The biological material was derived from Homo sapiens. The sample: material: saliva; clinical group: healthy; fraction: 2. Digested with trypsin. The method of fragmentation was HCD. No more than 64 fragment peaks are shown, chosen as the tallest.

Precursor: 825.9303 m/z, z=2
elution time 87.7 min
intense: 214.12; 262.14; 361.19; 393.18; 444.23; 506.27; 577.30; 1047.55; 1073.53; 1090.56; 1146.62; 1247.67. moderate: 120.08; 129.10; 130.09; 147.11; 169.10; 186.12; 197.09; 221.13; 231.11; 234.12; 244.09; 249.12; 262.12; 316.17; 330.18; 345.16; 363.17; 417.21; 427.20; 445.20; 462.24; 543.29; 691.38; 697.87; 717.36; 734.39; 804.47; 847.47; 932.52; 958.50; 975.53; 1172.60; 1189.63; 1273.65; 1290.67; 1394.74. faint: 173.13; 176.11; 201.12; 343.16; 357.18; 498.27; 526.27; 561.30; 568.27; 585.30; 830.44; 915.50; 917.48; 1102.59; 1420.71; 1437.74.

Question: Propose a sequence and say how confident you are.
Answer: VNFTVDQIR[Deamidated]AIMDK
Conf.: 99%

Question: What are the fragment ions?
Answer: 147.11 is y1 | 262.14 is y2 | 393.18 is y3 | 506.27 is y4 | 577.30 is y5 | 734.39 is y6 | 847.47 is y7 | 975.53 is y8 | 1090.56 is y9 | 1189.63 is y10 | 1290.67 is y11 | 1437.74 is y12 | 214.12 is b2 | 361.19 is b3 | 462.24 is b4 | 561.30 is b5 | 917.48 is b8 | 129.10 is y1-H2O | 130.09 is y1-NH3 | 717.36 is y6-NH3 | 830.44 is y7-NH3 | 958.50 is y8-NH3 | 1073.53 is y9-NH3 | 1172.60 is y10-NH3 | 1273.65 is y11-NH3 | 1420.71 is y12-NH3 | 197.09 is b2-NH3 | 444.23 is b4-H2O | 445.20 is b4-NH3 | 543.29 is b5-H2O | 186.12 is a2 | 173.13 is TV-CO internal | 201.12 is TV internal | 221.13 is FT-CO internal | 231.11 is FT-H2O internal | 234.12 is NF-CO internal | 244.09 is DQ internal | 249.12 is FT internal | 262.12 is NF internal | 316.17 is AIM internal | 345.16 is NFT-H2O internal | 357.18 is DQI internal | 363.17 is NFT internal | 120.08 is imm F

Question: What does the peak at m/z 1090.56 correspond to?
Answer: m/z 1090.56 is labelled y9, which refers to the last 9 residues (DQIRAIMDK), charge 1+.